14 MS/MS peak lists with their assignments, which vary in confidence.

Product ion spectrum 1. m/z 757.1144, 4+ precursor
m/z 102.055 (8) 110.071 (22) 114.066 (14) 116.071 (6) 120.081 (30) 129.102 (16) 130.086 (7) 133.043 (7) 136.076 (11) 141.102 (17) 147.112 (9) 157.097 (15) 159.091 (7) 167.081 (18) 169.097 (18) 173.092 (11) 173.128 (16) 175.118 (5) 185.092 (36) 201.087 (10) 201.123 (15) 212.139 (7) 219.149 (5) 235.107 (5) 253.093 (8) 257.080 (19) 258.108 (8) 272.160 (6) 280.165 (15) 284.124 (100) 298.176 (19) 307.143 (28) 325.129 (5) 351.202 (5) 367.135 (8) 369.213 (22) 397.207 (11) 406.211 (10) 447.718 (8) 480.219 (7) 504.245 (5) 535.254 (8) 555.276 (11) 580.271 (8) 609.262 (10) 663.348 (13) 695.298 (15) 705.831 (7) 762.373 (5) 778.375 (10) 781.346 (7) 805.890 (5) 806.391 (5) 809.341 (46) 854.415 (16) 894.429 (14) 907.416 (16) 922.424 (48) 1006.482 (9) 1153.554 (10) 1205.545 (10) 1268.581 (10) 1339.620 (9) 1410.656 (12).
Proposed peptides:
* AEIEHDNIPADLPSIAADFVEDKEVC(+57.02)K - 0.99
Formula: C131H205N33O47S; Calculated mass: 3024.4386 Da; Share of listed intensity explained: 88%; Bonds covered: 21 of 26; From protein: Albumin (Alb, P02770); Organism: Rattus norvegicus; Residues whose order the peaks leave open: A1-E2, I3-H5, P9-D11
Peaks accounted for: 147.112 -> y1, 307.143 -> y2, 406.211 -> y3, 535.254 -> y4, 663.348 -> y5, 778.375 -> y6, 907.416 -> y7, 1006.482 -> y8, 1153.554 -> y9, 1268.581 -> y10, 1339.620 -> y11, 1410.656 -> y12, 705.831 -> y12^2+, 762.373 -> y13^2+, 805.890 -> y14^2+, 854.415 -> y15^2+, 201.087 -> b2, 580.271 -> b5, 695.298 -> b6, 809.341 -> b7, 922.424 -> b8, 1205.545 -> b11, 129.102 -> y1-18, 130.086 -> y1-17, 173.092 -> a2, 781.346 -> a7, 894.429 -> a8, 141.102 -> internal PA-28, 157.097 -> internal PS-28, 167.081 -> internal PS-18, 169.097 -> internal PA, 173.128 -> internal SI-28, 185.092 -> internal PS, 201.123 -> internal SI, 253.093 -> internal HD, 258.108 -> internal AAD, 272.160 -> internal SIA, 280.165 -> internal LPS-18, 284.124 -> internal PAD, 298.176 -> internal LPS, 367.135 -> internal HDN, 369.213 -> internal PSIA, 397.207 -> internal IPAD, 480.219 -> internal HDNI, 555.276 -> internal PSIAAD, 102.055 -> immonium E, 110.071 -> immonium H, 120.081 -> immonium F, 133.043 -> immonium C(cam), 806.391 -> y14^2+ 13C

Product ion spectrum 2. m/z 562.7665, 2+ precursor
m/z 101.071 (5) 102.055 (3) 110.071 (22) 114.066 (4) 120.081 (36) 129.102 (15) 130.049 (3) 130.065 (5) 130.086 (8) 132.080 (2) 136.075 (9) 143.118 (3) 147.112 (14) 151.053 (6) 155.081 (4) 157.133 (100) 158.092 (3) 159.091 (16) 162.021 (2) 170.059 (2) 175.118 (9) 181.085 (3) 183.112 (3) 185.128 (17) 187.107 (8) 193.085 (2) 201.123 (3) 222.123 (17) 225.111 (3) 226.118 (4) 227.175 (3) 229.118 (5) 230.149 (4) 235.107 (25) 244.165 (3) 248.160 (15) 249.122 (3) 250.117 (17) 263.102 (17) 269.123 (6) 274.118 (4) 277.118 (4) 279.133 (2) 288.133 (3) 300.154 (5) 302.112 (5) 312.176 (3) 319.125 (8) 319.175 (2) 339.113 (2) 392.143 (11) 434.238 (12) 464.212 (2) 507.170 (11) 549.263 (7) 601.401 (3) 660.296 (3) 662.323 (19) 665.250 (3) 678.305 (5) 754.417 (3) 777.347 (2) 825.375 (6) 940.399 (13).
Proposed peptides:
* AIDFEDWTK - 0.99
Formula: C52H73N11O17; Calculated mass: 1123.5186 Da; Share of listed intensity explained: 65%; Bonds covered: 7 of 8; From protein: Corticosteroid-binding globulin (Serpina6, P31211); Organism: Rattus norvegicus; Residues whose order the peaks leave open: A1-I2
Peaks accounted for: 147.112 -> y1, 248.160 -> y2, 434.238 -> y3, 549.263 -> y4, 678.305 -> y5, 825.375 -> y6, 940.399 -> y7, 185.128 -> b2, 300.154 -> b3, 129.102 -> y1-18, 130.086 -> y1-17, 230.149 -> y2-18, 660.296 -> y5-18, 157.133 -> a2, 201.123 -> internal ID-28, 229.118 -> internal ID, 235.107 -> internal DF-28, 249.122 -> internal FE-28, 263.102 -> internal DF, 274.118 -> internal DW-28, 277.118 -> internal FE, 288.133 -> internal WT, 302.112 -> internal DW, 392.143 -> internal DFE, 507.170 -> internal DFED, 102.055 -> immonium E, 120.081 -> immonium F, 159.091 -> immonium W

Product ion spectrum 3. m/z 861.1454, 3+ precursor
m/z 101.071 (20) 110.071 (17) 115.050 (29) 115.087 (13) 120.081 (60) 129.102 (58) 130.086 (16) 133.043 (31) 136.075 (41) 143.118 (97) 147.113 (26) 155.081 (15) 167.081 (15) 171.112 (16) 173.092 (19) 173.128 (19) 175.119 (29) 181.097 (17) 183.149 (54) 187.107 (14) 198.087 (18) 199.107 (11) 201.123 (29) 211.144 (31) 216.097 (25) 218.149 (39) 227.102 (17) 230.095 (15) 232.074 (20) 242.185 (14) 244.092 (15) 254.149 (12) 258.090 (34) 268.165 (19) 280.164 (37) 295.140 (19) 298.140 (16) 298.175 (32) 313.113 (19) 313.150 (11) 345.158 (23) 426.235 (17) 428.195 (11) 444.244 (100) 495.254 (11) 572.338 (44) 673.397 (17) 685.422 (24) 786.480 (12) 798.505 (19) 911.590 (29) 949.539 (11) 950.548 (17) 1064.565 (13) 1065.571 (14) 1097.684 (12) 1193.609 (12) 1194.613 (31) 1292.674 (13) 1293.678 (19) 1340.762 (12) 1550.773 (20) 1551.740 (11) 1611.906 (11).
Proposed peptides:
* (+43.01)-ATPLSLC(+57.02)ALTAVDQSVLLLKPEAK - 0.90
Formula: C114H197N29O36S; Calculated mass: 2580.4197 Da; Share of listed intensity explained: 45%; Bonds covered: 13 of 23; Residues whose order the peaks leave open: S5-V12, D13-Q14, S15-V16, P21-E22
Peaks accounted for: 147.113 -> y1, 218.149 -> y2, 444.244 -> y4, 572.338 -> y5, 685.422 -> y6, 798.505 -> y7, 911.590 -> y8, 1097.684 -> y10, 1340.762 -> y12, 115.050 -> b1, 216.097 -> b2, 313.150 -> b3, 426.235 -> b4, 129.102 -> y1-18, 130.086 -> y1-17, 201.123 -> y2-17, 198.087 -> b2-18, 295.140 -> b3-18, 495.254 -> b5-18, 280.164 -> internal PLS-18, 298.140 -> internal PEA, 298.175 -> internal PLS, 345.158 -> internal LC(+57.02)A, 101.071 -> immonium Q, 133.043 -> immonium C(cam)

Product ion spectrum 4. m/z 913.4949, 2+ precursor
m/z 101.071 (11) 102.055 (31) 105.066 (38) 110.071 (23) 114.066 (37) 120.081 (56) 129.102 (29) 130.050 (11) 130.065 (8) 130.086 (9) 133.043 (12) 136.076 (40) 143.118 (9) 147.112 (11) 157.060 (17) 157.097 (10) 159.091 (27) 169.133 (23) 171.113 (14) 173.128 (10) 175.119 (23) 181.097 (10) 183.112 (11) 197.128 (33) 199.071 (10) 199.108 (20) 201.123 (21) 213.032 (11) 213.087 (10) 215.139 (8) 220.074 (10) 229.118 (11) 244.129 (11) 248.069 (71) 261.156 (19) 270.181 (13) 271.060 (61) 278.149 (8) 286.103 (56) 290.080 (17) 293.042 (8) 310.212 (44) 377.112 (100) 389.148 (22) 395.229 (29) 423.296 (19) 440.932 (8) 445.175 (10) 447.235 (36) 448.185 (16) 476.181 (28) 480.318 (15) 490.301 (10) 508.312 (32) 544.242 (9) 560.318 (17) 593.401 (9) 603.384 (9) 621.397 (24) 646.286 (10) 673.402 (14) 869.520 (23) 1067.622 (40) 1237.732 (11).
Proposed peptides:
* SC(+57.02)EVIGIPTPVLIWNK - 0.99
Formula: C84H136N20O23S; Calculated mass: 1824.9808 Da; Share of listed intensity explained: 50%; Bonds covered: 12 of 15; From protein: Insulin-like growth factor binding protein 7 (Igfbp7, F1M9B2); Organism: Rattus norvegicus; Residues whose order the peaks leave open: S1-C2, P8-T9, P10-V11
Peaks accounted for: 147.112 -> y1, 261.156 -> y2, 447.235 -> y3, 560.318 -> y4, 673.402 -> y5, 869.520 -> y7, 1067.622 -> y9, 1237.732 -> y11, 248.069 -> b2, 377.112 -> b3, 476.181 -> b4, 646.286 -> b6, 129.102 -> y1-18, 130.086 -> y1-17, 244.129 -> y2-17, 220.074 -> a2, 448.185 -> a4, 270.181 -> internal VIG, 310.212 -> internal PVL, 389.148 -> internal C(+57.02)EV, 395.229 -> internal PTPV, 423.296 -> internal PVLI, 508.312 -> internal PTPVL, 621.397 -> internal PTPVLI, 102.055 -> immonium E, 133.043 -> immonium C(cam), 159.091 -> immonium W

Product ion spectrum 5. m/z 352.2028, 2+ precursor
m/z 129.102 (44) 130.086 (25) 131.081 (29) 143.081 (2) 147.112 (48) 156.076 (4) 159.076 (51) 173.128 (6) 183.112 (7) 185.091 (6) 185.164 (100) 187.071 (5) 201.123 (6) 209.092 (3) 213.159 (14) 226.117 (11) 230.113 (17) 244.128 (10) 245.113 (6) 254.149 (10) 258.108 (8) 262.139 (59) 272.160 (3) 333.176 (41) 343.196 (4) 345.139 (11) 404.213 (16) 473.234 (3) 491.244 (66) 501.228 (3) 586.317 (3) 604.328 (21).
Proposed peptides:
* VLSAADK - 0.99
Formula: C30H54N8O11; Calculated mass: 702.3912 Da; Share of listed intensity explained: 96%; Bonds covered: 6 of 6; Residues whose order the peaks leave open: none
Peaks accounted for: 147.112 -> y1, 262.139 -> y2, 333.176 -> y3, 404.213 -> y4, 491.244 -> y5, 604.328 -> y6, 213.159 -> b2, 129.102 -> y1-18, 130.086 -> y1-17, 244.128 -> y2-18, 245.113 -> y2-17, 473.234 -> y5-18, 586.317 -> y6-18, 185.164 -> a2, 343.196 -> precursor-18^2+, 131.081 -> internal SA-28, 143.081 -> internal AA, 159.076 -> internal SA, 173.128 -> internal LS-28, 183.112 -> internal LS-18, 187.071 -> internal AD, 201.123 -> internal LS, 230.113 -> internal SAA, 254.149 -> internal LSA-18, 258.108 -> internal AAD, 272.160 -> internal LSA, 345.139 -> internal SAAD

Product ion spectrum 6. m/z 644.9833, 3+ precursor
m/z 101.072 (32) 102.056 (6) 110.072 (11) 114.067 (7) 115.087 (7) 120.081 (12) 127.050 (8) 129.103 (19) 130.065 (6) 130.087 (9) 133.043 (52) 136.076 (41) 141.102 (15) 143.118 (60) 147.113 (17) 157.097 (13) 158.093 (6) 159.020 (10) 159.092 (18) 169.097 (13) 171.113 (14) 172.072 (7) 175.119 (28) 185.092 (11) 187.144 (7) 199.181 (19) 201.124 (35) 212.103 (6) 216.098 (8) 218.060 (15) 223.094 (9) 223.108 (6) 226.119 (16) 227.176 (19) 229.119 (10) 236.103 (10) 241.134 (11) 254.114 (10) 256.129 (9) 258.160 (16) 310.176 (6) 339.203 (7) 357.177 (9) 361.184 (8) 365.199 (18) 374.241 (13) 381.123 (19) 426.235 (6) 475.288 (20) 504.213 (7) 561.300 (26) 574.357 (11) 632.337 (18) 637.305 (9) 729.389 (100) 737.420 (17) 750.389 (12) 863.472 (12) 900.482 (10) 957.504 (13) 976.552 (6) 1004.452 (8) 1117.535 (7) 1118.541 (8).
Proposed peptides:
* DIQM(+15.99)TQSPSSLPASLGER - 0.99
Formula: C79H133N23O31S; Calculated mass: 1931.9259 Da; Share of listed intensity explained: 32%; Bonds covered: 8 of 17; From protein: Ig-like domain-containing protein (ENSRNOG00000066082, A0A8I5ZXY4); Organism: Rattus norvegicus; Residues whose order the peaks leave open: D1-I2, T5-L11, S14-L15, G16-E17
Peaks accounted for: 175.119 -> y1, 361.184 -> y3, 561.300 -> y5, 632.337 -> y6, 729.389 -> y7, 365.199 -> y7^2+, 229.119 -> b2, 357.177 -> b3, 504.213 -> b4, 158.093 -> y1-17, 201.124 -> a2, 256.129 -> internal PAS, 426.235 -> internal PASLG, 101.072 -> immonium Q, 102.056 -> immonium E

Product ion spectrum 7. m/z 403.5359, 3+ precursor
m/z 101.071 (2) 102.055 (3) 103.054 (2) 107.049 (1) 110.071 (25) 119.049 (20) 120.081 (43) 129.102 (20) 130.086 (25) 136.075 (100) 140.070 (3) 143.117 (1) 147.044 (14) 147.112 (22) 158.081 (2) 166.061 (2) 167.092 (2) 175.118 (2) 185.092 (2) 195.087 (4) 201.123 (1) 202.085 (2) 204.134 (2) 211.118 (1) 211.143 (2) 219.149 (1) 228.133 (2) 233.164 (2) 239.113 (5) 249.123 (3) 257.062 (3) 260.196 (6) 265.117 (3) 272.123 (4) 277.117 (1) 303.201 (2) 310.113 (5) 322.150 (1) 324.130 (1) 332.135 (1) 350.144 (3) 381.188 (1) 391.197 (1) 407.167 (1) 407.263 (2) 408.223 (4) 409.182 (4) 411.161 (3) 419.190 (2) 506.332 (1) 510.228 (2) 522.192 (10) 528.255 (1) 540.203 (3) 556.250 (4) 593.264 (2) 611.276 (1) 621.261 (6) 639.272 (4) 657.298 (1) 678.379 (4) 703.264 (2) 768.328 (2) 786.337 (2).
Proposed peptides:
* YETHGDVFIK - 0.99
Formula: C56H81N13O17; Calculated mass: 1207.5873 Da; Share of listed intensity explained: 71%; Bonds covered: 6 of 9; From protein: C-reactive protein (Crp, P48199); Organism: Rattus norvegicus; Residues whose order the peaks leave open: Y1-T3, G5-D6
Peaks accounted for: 147.112 -> y1, 260.196 -> y2, 407.263 -> y3, 204.134 -> y3^2+, 506.332 -> y4, 678.379 -> y6, 408.223 -> y7^2+, 703.264 -> b6, 129.102 -> y1-18, 130.086 -> y1-17, 265.117 -> a2, 167.092 -> internal HG-28, 195.087 -> internal HG, 211.118 -> internal TH-28, 239.113 -> internal TH, 272.123 -> internal GDV, 310.113 -> internal HGD, 409.182 -> internal HGDV, 411.161 -> internal THGD, 419.190 -> internal GDVF, 102.055 -> immonium E, 110.071 -> immonium H, 120.081 -> immonium F, 136.075 -> immonium Y

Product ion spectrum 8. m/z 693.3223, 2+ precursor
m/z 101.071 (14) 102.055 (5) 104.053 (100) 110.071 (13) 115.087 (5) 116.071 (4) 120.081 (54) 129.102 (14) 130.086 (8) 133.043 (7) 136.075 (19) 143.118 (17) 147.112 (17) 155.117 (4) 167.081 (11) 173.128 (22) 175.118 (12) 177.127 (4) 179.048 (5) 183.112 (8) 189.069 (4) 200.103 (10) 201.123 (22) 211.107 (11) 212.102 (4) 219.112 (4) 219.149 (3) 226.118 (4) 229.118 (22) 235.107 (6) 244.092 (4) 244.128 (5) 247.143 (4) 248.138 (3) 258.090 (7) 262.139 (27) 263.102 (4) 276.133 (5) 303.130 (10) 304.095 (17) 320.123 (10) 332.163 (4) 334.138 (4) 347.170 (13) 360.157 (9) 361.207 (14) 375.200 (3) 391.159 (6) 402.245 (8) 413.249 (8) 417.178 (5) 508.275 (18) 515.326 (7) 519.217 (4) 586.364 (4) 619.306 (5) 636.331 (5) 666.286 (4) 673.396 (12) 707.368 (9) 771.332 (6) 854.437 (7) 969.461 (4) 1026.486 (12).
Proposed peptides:
* (+27.99)-TVMGDFAQFVDK - 0.85
* other - 0.15
Formula: C62H92N14O20S; Calculated mass: 1384.6333 Da; Share of listed intensity explained: 70%; Bonds covered: 10 of 11; From protein: Albumin (Alb, P02770); Organism: Rattus norvegicus; Residues whose order the peaks leave open: T1-V2
Peaks accounted for: 147.112 -> y1, 262.139 -> y2, 361.207 -> y3, 508.275 -> y4, 636.331 -> y5, 707.368 -> y6, 854.437 -> y7, 969.461 -> y8, 1026.486 -> y9, 229.118 -> b2, 360.157 -> b3, 417.178 -> b4, 129.102 -> y1-18, 130.086 -> y1-17, 244.128 -> y2-18, 619.306 -> y5-17, 211.107 -> b2-18, 102.055 -> a1, 201.123 -> a2, 332.163 -> a3, 189.069 -> internal MG, 200.103 -> internal AQ, 219.112 -> internal FA, 219.149 -> internal FV-28, 235.107 -> internal DF-28, 247.143 -> internal FV, 248.138 -> internal QF-28, 263.102 -> internal DF, 276.133 -> internal QF, 304.095 -> internal MGD, 320.123 -> internal GDF, 334.138 -> internal DFA, 347.170 -> internal FAQ, 375.200 -> internal QFV, 391.159 -> internal GDFA, 101.071 -> immonium Q, 104.053 -> immonium M, 120.081 -> immonium F

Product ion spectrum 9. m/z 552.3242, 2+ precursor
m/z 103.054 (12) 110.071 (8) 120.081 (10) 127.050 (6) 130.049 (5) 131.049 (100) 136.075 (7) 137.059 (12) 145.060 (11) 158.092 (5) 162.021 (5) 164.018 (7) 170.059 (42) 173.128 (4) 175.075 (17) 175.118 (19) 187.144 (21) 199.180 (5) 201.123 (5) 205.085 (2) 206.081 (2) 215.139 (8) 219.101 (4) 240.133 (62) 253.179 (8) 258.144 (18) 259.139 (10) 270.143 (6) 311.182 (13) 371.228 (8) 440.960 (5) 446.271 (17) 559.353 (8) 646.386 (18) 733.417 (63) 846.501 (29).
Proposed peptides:
* (+43.01)-TLLSSLGITR - 0.90
Formula: C47H86N14O16; Calculated mass: 1102.6346 Da; Share of listed intensity explained: 52%; Bonds covered: 7 of 9; From protein: Alpha-1-antiproteinase (Serpina1, P17475); Organism: Rattus norvegicus; Residues whose order the peaks leave open: G7-T9
Peaks accounted for: 175.118 -> y1, 446.271 -> y4, 559.353 -> y5, 646.386 -> y6, 733.417 -> y7, 846.501 -> y8, 145.060 -> b1, 258.144 -> b2, 371.228 -> b3, 158.092 -> y1-17, 259.139 -> y2-17, 240.133 -> b2-18, 173.128 -> internal LS-28, 187.144 -> internal IT-28, 201.123 -> internal LS, 215.139 -> internal IT

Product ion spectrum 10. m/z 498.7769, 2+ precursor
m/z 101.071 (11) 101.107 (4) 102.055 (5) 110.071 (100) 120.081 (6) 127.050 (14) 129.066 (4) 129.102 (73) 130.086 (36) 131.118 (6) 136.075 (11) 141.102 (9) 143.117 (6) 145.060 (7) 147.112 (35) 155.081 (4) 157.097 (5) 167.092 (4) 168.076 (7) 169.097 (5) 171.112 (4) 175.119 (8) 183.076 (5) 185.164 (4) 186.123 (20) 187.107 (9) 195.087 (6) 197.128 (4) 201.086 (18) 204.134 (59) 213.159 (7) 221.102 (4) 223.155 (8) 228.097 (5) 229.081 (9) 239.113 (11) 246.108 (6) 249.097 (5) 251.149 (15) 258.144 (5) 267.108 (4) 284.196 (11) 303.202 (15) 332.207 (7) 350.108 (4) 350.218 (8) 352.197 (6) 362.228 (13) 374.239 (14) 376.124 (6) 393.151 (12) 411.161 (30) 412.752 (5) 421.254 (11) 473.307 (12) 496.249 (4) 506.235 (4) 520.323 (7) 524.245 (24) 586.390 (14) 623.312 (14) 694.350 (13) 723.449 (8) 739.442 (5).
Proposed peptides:
* (+57.02)-DTHLVAVGK - 0.70
* D(+57.02)THLVAVGK - 0.15
Too few site-determining ions to place the modification firmly.
From protein: Deoxyribonuclease-1 (Dnase1, P21704); Organism: Rattus norvegicus
Peaks accounted for, taking the likeliest candidate: 147.112 -> y1, 204.134 -> y2, 303.202 -> y3, 374.239 -> y4, 473.307 -> y5, 586.390 -> y6, 723.449 -> y7, 362.228 -> y7^2+, 412.752 -> y8^2+, 411.161 -> b3, 524.245 -> b4, 623.312 -> b5, 694.350 -> b6, 129.102 -> y1-18, 130.086 -> y1-17, 186.123 -> y2-18, 187.107 -> y2-17, 393.151 -> b3-18, 506.235 -> b4-18, 145.060 -> a1, 246.108 -> a2, 496.249 -> a4, 143.117 -> internal VA-28, 157.097 -> internal VG, 171.112 -> internal VA, 185.164 -> internal LV-28, 213.159 -> internal LV, 221.102 -> internal TH-18, 223.155 -> internal HL-28, 239.113 -> internal TH, 251.149 -> internal HL, 284.196 -> internal LVA, 350.218 -> internal HLV, 352.197 -> internal THL, 421.254 -> internal HLVA, 101.107 -> immonium K, 110.071 -> immonium H

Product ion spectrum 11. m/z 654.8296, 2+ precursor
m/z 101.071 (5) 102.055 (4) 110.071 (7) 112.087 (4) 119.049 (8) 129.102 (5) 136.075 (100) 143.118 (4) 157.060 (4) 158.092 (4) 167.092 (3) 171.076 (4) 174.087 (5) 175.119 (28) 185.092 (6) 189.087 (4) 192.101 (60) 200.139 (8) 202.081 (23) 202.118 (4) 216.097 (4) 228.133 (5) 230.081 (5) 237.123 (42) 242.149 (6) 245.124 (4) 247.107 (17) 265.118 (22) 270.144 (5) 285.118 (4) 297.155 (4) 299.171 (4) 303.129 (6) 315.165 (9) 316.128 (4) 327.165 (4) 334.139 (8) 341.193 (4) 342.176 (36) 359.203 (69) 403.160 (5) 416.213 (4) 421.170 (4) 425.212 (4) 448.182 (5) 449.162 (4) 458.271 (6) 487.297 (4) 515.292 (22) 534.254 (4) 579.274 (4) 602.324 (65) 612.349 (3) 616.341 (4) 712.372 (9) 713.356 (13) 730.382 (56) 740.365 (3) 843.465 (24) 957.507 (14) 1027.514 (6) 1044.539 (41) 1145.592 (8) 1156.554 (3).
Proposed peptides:
* YTSNLQSGVPSR - 0.99
Formula: C55H89N17O20; Calculated mass: 1307.6470 Da; Share of listed intensity explained: 82%; Bonds covered: 10 of 11; Residues whose order the peaks leave open: P10-S11
Peaks accounted for: 175.119 -> y1, 359.203 -> y3, 458.271 -> y4, 515.292 -> y5, 602.324 -> y6, 730.382 -> y7, 843.465 -> y8, 957.507 -> y9, 1044.539 -> y10, 1145.592 -> y11, 265.118 -> b2, 579.274 -> b5, 158.092 -> y1-17, 245.124 -> y2-17, 341.193 -> y3-18, 342.176 -> y3-17, 712.372 -> y7-18, 713.356 -> y7-17, 1027.514 -> y10-17, 247.107 -> b2-18, 334.139 -> b3-18, 448.182 -> b4-18, 449.162 -> b4-17, 237.123 -> a2, 171.076 -> internal TS-18, 174.087 -> internal SN-28, 185.092 -> internal PS, 189.087 -> internal TS, 200.139 -> internal NL-28, 202.081 -> internal SN, 216.097 -> internal QS, 228.133 -> internal NL, 242.149 -> internal LQ, 285.118 -> internal TSN-18, 297.155 -> internal SNL-18, 303.129 -> internal TSN, 315.165 -> internal SNL, 416.213 -> internal TSNL, 101.071 -> immonium Q, 112.087 -> immonium R-17, 136.075 -> immonium Y

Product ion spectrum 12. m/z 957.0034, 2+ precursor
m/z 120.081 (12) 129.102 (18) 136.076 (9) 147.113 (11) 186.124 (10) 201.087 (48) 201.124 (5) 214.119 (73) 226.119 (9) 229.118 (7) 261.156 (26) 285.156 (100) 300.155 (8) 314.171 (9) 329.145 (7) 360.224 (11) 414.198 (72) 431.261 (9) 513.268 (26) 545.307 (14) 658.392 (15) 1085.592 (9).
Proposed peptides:
* (+43.01)-GLAEVSDIAEQVLNAVNK - 0.90
Formula: C81H137N23O30; Calculated mass: 1911.9902 Da; Share of listed intensity explained: 94%; Bonds covered: 11 of 17; From protein: Retinoid-inducible serine carboxypeptidase (Scpep1, Q920A6); Organism: Rattus norvegicus; Residues whose order the peaks leave open: G1-L2, S6-I8, A9-V12
Peaks accounted for: 147.113 -> y1, 261.156 -> y2, 360.224 -> y3, 431.261 -> y4, 545.307 -> y5, 658.392 -> y6, 1085.592 -> y10, 214.119 -> b2, 285.156 -> b3, 414.198 -> b4, 513.268 -> b5, 129.102 -> y1-18, 186.124 -> a2, 201.087 -> internal AE, 201.124 -> internal EV-28, 229.118 -> internal EV, 300.155 -> internal AEV, 314.171 -> internal LAE, 329.145 -> internal AEQ

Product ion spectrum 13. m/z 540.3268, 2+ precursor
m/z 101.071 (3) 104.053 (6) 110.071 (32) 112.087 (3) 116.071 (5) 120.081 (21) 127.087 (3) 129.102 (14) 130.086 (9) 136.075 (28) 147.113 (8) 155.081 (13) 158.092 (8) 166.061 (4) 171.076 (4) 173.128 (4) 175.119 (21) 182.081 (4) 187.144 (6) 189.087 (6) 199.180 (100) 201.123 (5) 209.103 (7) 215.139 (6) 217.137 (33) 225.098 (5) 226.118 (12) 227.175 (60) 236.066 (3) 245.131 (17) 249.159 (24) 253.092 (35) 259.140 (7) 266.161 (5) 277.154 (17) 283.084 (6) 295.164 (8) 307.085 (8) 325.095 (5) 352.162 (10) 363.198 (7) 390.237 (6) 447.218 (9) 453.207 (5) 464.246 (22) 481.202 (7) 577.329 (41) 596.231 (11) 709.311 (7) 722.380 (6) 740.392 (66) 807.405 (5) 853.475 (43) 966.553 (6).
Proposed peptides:
* LLIYLTSTR - 0.75
* other - 0.25
Peaks accounted for: 175.119 -> y1, 363.198 -> y3, 464.246 -> y4, 577.329 -> y5, 740.392 -> y6, 853.475 -> y7, 966.553 -> y8, 227.175 -> b2, 158.092 -> y1-17, 259.140 -> y2-17, 447.218 -> y4-17, 722.380 -> y6-18, 199.180 -> a2, 171.076 -> internal TS-18, 187.144 -> internal LT-28, 189.087 -> internal TS, 215.139 -> internal LT, 249.159 -> internal IY-28, 277.154 -> internal IY, 390.237 -> internal LIY, 112.087 -> immonium R-17, 136.075 -> immonium Y

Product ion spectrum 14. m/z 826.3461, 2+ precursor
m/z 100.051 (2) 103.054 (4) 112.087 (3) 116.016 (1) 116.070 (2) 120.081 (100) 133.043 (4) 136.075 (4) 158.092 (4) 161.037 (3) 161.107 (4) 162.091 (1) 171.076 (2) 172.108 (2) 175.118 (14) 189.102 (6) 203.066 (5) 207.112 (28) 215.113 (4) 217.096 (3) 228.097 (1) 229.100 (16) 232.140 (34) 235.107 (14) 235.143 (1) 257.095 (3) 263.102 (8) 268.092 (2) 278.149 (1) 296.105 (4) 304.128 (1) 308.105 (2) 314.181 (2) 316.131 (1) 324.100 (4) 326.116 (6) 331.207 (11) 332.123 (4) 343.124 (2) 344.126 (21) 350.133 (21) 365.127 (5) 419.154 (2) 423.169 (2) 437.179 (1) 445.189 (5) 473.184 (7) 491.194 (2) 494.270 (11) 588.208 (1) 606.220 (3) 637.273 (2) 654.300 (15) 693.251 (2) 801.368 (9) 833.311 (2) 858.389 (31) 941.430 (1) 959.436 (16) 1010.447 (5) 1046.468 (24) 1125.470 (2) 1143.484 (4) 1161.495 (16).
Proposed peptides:
* C(+39.99)ISFDSTGFC(+57.02)YVGR - 0.75
* other - 0.25
Peaks accounted for: 175.118 -> y1, 232.140 -> y2, 331.207 -> y3, 494.270 -> y4, 654.300 -> y5, 801.368 -> y6, 858.389 -> y7, 959.436 -> y8, 1046.468 -> y9, 1161.495 -> y10, 257.095 -> b2, 344.126 -> b3, 491.194 -> b4, 606.220 -> b5, 693.251 -> b6, 158.092 -> y1-17, 215.113 -> y2-17, 314.181 -> y3-17, 637.273 -> y5-17, 941.430 -> y8-18, 1143.484 -> y10-18, 326.116 -> b3-18, 473.184 -> b4-18, 588.208 -> b5-18, 833.311 -> b8-18, 116.016 -> a1, 229.100 -> a2, 316.131 -> a3, 203.066 -> internal DS, 207.112 -> internal SF-28, 217.096 -> internal SF-18, 235.107 -> internal SF, 263.102 -> internal FD, 296.105 -> internal C(+57.02)Y-28, 308.105 -> internal FC(+57.02), 324.100 -> internal C(+57.02)Y, 332.123 -> internal SFD-18, 350.133 -> internal SFD, 365.127 -> internal GFC(+57.02), 423.169 -> internal C(+57.02)YV, 112.087 -> immonium R-17, 120.081 -> immonium F, 133.043 -> immonium C(cam), 136.075 -> immonium Y

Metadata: The origin of the sample is Rattus norvegicus. The digest was prepared with trypsin.